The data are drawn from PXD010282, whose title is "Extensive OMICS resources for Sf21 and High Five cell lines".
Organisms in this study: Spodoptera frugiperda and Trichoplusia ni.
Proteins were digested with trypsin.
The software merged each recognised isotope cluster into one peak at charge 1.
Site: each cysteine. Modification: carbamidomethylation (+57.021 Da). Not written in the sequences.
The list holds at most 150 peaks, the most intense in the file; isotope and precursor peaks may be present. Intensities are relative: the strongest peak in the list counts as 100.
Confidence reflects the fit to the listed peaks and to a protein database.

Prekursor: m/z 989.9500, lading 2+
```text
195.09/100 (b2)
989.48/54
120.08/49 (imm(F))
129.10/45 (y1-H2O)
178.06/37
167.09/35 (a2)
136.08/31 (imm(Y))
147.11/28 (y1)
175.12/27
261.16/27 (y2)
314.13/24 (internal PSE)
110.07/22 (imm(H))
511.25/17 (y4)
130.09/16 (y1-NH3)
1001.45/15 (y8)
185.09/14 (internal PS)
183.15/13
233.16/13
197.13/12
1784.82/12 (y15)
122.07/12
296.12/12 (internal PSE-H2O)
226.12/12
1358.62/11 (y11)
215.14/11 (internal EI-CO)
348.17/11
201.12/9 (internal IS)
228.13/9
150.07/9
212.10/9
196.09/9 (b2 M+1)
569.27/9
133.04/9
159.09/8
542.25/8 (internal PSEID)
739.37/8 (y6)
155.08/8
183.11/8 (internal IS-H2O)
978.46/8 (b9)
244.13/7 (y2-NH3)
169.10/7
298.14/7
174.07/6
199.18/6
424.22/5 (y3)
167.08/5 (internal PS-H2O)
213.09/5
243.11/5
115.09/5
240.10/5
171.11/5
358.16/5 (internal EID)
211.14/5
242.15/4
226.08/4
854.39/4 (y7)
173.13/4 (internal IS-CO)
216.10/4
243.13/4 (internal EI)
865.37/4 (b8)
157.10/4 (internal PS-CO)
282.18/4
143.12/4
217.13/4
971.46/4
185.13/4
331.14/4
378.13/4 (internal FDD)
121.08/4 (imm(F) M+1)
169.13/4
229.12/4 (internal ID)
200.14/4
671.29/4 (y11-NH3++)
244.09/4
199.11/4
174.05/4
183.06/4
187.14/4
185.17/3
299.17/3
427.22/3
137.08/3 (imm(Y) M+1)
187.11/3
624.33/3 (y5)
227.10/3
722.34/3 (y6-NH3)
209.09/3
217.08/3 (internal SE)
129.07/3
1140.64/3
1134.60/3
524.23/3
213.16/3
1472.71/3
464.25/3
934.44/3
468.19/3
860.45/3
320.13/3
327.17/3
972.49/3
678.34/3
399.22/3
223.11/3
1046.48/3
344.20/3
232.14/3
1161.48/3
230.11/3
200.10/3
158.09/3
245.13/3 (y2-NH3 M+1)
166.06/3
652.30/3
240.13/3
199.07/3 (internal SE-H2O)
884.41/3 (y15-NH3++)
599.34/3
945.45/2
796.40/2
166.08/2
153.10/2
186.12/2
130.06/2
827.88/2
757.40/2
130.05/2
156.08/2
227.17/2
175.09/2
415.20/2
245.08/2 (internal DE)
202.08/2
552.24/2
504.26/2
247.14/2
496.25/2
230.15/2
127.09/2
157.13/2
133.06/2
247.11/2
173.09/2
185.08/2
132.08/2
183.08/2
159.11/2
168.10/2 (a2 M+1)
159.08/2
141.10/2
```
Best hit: GHPSEIDEIFDDISYNK, confident, 99%
Share of listed intensity explained: 53% | Cleavages seen: 11 of 16 | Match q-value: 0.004 | Cleavage: one end was not made by the enzyme | Residues the ladder does not order: G1-H2, P3-I6, D7-E8